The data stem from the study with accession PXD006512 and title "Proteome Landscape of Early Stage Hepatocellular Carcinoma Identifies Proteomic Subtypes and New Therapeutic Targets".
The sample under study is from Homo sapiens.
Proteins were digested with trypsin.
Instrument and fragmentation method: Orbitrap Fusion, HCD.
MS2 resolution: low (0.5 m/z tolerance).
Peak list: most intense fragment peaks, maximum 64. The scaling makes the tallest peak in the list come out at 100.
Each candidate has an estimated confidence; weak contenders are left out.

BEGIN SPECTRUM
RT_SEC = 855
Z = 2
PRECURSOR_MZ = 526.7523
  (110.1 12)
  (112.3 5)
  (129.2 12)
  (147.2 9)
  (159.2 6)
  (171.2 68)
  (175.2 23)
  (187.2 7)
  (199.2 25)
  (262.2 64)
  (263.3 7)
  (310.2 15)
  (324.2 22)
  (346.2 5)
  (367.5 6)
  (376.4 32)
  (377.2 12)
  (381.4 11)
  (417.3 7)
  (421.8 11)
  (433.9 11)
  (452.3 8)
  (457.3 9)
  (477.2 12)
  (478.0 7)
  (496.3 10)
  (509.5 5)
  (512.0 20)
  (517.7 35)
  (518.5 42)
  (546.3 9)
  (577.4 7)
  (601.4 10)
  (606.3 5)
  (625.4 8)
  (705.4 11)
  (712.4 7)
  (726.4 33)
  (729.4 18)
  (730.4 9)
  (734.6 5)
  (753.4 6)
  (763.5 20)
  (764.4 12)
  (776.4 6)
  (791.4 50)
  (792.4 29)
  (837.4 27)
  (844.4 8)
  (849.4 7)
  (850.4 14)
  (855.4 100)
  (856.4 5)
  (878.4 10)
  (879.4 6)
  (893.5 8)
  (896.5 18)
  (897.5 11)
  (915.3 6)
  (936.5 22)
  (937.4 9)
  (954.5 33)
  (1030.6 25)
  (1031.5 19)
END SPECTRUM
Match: VSDQPLESR plus a sodium ion in place of a proton (+21.982 Da), site not determined
Confidence: 90%
From protein: Peroxisomal bifunctional enzyme (EHHADH, Q08426); Location: 188-196; Taxon: Homo sapiens
Peak annotations: 175.2 = y1 | 262.2 = y2 | 601.4 = y5 | 729.4 = y6 | 433.9 = y7^2 | 477.2 = y8^2 | 187.2 = b2 | 324.2 = b3 | 452.3 = b4 | 791.4 = b7 | 878.4 = b8 | 712.4 = y6-NH3 | 849.4 = y7-NH3 | 936.5 = y8-NH3 | 159.2 = a2 | 763.5 = a7 | 850.4 = a8 | 517.7 = p-H2O^2 | 730.4 = y6 isotope | 792.4 = b7 isotope | 879.4 = b8 isotope | 937.4 = y8-NH3 isotope